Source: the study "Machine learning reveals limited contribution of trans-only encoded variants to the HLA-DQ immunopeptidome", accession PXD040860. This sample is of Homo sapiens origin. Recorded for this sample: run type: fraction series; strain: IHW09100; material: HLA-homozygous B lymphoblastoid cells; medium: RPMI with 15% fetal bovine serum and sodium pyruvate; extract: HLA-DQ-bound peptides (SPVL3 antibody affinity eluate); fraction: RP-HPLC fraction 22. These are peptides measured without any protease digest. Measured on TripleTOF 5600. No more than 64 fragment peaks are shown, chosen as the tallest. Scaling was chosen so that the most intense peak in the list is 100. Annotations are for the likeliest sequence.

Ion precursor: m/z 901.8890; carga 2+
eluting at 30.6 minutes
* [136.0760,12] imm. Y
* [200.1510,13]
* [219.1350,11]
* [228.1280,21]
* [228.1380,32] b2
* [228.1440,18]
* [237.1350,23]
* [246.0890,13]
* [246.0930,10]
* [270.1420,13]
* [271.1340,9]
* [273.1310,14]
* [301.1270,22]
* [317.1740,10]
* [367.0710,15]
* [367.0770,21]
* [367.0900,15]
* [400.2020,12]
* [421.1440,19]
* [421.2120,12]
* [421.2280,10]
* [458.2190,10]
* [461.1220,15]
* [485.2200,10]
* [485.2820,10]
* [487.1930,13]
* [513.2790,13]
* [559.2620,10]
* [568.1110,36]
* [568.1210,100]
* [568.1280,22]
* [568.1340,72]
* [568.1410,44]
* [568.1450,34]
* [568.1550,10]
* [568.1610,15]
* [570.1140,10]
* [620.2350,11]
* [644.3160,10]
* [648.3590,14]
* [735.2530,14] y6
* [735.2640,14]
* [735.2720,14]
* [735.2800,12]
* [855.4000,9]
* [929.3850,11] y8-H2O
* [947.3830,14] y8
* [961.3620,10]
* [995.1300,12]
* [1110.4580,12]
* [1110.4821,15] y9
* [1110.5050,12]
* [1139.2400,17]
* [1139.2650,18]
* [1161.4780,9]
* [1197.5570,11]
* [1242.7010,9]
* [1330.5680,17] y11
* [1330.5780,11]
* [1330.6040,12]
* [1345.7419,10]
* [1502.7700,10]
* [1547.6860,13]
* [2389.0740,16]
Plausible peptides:
1. INMNGYYIVHYADDD | very likely, 90%
Mods: none | Chemical formula: C80H111N19O27S | Calculated mass: 1801.7618 Da | Error: +0.9 ppm | Species: Homo sapiens | Neutral mass: 1801.763 Da | Stretches of unproven order: I1-N2, M3-N4, G5-Y6, I8-V9, H10-D15